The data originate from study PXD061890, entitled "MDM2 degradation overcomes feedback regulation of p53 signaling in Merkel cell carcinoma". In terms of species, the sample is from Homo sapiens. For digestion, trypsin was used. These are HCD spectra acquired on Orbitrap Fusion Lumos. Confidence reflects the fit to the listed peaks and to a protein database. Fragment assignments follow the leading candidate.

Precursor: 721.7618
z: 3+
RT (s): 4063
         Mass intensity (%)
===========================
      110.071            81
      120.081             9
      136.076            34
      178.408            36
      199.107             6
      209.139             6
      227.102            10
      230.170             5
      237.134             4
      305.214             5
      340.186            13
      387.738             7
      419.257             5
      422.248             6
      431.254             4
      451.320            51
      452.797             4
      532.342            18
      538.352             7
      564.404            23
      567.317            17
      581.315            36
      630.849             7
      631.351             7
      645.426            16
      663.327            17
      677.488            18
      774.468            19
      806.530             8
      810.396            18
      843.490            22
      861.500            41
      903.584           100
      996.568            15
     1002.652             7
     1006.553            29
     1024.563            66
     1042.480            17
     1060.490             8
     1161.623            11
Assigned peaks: 110.071 imm. H, 136.076 imm. Y, 199.107 int. PE-CO, 209.139 int. HV-CO, 227.102 int. PE, 237.134 int. HV, 305.214 whole tag, 340.186 int. PEL, 419.257 b1, 451.320 y1, 532.342 b2, 564.404 y2, 581.315 b7 2+, 630.849 b8 2+, 631.351 b8 2+ M+1, 645.426 b3, 677.488 y3, 774.468 b4, 806.530 y4, 843.490 b5-H2O, 861.500 b5, 903.584 y5, 996.568 a6, 1002.652 y6, 1006.553 b6-H2O, 1024.563 b6, 1161.623 b7
Rank 1: (tmtpro)-NLLESYHVPELIK(tmtpro)
Match probability: 99%
Molecular formula: C88[13C]14H165N19[15N]4O27; Precursor error: +1.8 ppm; Bond coverage: 12 of 12; Protein match: Leucine-rich PPR motif-containing protein, mitochondrial (LRPPRC, P42704); Location: 628-640; Residues whose order the peaks leave open: none